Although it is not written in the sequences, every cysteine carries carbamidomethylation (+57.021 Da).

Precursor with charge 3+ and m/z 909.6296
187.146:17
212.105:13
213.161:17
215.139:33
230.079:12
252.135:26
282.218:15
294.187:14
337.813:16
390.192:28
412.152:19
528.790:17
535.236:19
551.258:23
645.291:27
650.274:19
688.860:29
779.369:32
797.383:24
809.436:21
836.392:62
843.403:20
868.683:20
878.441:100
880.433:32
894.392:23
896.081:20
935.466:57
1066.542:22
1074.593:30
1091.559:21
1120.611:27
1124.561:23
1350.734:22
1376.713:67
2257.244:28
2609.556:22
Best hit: unassigned
Precursor neutral mass: 2725.867 Da

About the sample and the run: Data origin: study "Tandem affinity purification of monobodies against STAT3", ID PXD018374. The sample is from Homo sapiens. TAP elution with HCl, SDS-PAGE, 4 gel slices per lane, in-gel trypsin digestion, StageTip desalting, Dionex nanoUPLC C18 coupled to Q Exactive, data-dependent HCD acquisition. The measurements were made on Q Exactive.